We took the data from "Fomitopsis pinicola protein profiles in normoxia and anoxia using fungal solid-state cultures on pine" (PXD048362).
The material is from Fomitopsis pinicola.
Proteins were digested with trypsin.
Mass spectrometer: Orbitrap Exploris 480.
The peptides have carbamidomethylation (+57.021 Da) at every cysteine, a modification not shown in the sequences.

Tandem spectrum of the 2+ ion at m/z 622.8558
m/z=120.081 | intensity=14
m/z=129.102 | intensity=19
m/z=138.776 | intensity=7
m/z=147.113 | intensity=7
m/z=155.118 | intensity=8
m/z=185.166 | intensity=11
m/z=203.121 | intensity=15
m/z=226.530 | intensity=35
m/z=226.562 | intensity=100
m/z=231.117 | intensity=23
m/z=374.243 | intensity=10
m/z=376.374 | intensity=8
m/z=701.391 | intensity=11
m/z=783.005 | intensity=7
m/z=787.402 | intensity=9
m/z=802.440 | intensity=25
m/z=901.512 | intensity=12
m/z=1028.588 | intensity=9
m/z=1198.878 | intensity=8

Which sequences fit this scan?
VMIVTGGNVGIGK (99%)

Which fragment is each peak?
802.440 -> y9 | 231.117 -> b2 | 129.102 -> y1-H2O | 203.121 -> a2 | 901.512 -> y10 | 701.391 -> y8 | 374.243 -> y4 | 147.113 -> y1